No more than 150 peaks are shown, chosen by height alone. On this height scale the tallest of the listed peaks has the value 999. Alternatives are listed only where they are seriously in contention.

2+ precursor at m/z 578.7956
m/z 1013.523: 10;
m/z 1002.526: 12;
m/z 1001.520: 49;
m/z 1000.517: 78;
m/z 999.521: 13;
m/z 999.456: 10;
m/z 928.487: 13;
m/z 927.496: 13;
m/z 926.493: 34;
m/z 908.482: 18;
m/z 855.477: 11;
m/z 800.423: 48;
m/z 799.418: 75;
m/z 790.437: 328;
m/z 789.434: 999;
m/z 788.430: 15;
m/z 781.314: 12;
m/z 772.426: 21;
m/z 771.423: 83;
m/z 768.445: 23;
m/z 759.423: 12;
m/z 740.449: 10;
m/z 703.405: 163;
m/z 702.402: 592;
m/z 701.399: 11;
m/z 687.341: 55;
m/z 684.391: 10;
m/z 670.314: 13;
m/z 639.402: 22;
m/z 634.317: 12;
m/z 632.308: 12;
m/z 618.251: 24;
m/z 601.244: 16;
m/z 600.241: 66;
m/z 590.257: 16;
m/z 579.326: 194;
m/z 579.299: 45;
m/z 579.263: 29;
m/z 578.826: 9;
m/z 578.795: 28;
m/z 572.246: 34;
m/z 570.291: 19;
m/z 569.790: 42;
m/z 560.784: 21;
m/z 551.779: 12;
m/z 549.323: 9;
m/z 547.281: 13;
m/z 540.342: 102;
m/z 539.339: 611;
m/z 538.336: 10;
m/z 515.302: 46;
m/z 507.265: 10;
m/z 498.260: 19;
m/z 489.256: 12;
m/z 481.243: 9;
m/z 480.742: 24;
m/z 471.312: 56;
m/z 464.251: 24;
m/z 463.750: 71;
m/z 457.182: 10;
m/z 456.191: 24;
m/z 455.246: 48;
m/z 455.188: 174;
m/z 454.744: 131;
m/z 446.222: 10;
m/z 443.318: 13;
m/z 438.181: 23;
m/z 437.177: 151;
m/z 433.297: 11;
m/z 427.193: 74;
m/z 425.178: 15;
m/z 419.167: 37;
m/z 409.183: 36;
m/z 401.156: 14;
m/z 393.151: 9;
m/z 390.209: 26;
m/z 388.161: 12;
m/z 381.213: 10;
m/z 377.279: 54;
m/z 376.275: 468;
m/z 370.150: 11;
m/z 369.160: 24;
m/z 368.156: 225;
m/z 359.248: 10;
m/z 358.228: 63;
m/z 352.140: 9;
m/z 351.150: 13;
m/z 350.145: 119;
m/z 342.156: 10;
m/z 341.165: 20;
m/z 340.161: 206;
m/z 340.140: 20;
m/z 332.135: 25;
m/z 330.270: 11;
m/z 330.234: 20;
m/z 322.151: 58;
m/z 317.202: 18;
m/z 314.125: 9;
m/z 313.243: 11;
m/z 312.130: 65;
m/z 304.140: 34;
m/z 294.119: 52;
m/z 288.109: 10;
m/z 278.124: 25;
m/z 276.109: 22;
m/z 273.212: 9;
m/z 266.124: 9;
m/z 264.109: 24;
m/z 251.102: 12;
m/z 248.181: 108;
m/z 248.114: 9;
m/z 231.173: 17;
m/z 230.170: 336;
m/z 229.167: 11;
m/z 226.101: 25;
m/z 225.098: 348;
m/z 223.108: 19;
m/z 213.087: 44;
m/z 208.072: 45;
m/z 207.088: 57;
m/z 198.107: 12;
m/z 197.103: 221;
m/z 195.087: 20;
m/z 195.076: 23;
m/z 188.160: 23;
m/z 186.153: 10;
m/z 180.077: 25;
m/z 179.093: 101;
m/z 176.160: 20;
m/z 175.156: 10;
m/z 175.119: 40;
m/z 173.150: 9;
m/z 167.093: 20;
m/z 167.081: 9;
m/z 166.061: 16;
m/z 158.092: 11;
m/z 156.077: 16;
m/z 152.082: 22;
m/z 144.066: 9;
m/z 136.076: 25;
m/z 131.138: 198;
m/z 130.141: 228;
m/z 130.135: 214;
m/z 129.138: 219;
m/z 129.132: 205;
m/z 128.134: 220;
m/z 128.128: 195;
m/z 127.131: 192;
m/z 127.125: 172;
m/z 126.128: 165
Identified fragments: 126.128 [reporter ion] | 127.125 [reporter ion] | 127.131 [reporter ion] | 128.128 [reporter ion] | 128.134 [reporter ion] | 129.132 [reporter ion] | 129.138 [reporter ion] | 130.135 [reporter ion] | 130.141 [reporter ion] | 131.138 [reporter ion] | 136.076 [imm. Y] | 144.066 [b1] | 197.103 [internal-SH-CO] | 198.107 [internal-SH-CO M+1] | 207.088 [internal-SH-H2O] | 213.087 [b2-H2O] | 223.108 [internal-SY-CO] | 225.098 [internal-SH] | 226.101 [internal-SH M+1] | 230.170 [cleaved tag] | 231.173 [cleaved tag M+1] | 251.102 [internal-SY] | 294.119 [internal-SHS-H2O] | 312.130 [internal-SHS] | 340.161 [a3] | 341.165 [a3 M+1] | 350.145 [b3-H2O] | 351.150 [b3-H2O M+1] | 359.248 [y1-NH3] | 368.156 [b3] | 369.160 [b3 M+1] | 370.150 [internal-HSY-H2O] | 376.275 [y1] | 377.279 [y1 M+1] | 388.161 [internal-HSY] | 427.193 [a4] | 437.177 [b4-H2O] | 438.181 [b4-H2O M+1] | 454.744 [y5-H2O(2+)] | 455.188 [b4] | 455.246 [y5-H2O(2+) M+1] | 456.191 [b4 M+1] | 463.750 [y5(2+)] | 464.251 [y5(2+) M+1] | 498.260 [y6-H2O(2+)] | 507.265 [y6(2+)] | 539.339 [y2] | 540.342 [y2 M+1] | 569.790 [precursor-H2O(2+)] | 570.291 [precursor-H2O(2+) M+1] | 578.795 [precursor(2+)] | 590.257 [a5] | 600.241 [b5-H2O] | 601.244 [b5-H2O M+1] | 618.251 [b5] | 684.391 [y3-H2O] | 702.402 [y3] | 703.405 [y3 M+1] | 771.423 [y4-H2O] | 772.426 [y4-H2O M+1] | 781.314 [b6] | 789.434 [y4] | 790.437 [y4 M+1] | 908.482 [y5-H2O] | 926.493 [y5] | 927.496 [y5 M+1] | 1013.523 [y6]
Best match: (ac)-TSHSYYK(tmt)
Match probability: 99%
Precursor error: +0.3 ppm
Share of listed intensity explained: 80%
Stretches of unproven order: none

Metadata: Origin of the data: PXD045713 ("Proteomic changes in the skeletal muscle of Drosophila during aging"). The sample under study is from Drosophila melanogaster. Experimental condition: run type: fraction series; strain: w1118; material: thorax (skeletal muscle), male; mixed conditions: age 1 week and 8 weeks; fraction: 9. Proteins were proteolysed with trypsin. Note that the data were acquired on Orbitrap Fusion with HCD fragmentation.